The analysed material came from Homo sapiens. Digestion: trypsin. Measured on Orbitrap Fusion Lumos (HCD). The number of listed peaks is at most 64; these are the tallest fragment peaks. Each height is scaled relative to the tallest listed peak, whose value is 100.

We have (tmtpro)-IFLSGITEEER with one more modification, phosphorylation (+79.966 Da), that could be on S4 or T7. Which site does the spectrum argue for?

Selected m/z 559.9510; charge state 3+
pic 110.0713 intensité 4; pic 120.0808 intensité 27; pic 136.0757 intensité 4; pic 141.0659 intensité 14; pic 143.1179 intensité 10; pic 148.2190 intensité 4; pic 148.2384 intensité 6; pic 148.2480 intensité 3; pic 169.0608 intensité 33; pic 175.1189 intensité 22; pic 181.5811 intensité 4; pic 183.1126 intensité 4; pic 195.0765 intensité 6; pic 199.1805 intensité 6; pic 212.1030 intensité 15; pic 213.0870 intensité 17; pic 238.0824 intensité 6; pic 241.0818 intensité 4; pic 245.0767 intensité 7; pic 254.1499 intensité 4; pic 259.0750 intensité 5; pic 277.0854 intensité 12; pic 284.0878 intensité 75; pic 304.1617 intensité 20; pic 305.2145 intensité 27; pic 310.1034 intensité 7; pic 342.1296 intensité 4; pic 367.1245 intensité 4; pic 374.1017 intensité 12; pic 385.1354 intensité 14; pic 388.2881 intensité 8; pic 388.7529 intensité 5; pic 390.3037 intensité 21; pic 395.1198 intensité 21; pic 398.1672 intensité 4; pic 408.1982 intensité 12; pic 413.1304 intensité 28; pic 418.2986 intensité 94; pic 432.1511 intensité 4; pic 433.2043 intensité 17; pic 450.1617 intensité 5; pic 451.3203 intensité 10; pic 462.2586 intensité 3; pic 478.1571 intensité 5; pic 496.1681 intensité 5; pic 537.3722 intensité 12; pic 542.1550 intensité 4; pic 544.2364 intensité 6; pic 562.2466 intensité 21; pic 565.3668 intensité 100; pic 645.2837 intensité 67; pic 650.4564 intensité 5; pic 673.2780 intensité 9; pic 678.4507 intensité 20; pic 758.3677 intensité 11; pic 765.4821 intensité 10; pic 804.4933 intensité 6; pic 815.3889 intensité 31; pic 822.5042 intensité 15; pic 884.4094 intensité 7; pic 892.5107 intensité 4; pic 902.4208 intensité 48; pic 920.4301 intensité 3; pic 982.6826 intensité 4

site: T7 | peptide: (tmtpro)-IFLSGIT(ph)EEER. What is seen for b4 at 765.4821 and b5 at 822.5042 fits T7 and does not fit S4.

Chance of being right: 99%
What each peak is:
565.37  b2
418.30  b1
645.28  y5-H3PO4
902.42  y8-H3PO4
815.39  y7-H3PO4
305.21  whole tag
120.08  immonium F
175.12  y1
390.30  a1
562.25  y4
304.16  y2
678.45  b3
433.20  y3
822.50  b5
537.37  a2
408.20  y7-H3PO4(2+)
758.37  y6-H3PO4
765.48  b4
804.49  b5-H2O
544.24  y4-H2O
650.46  a3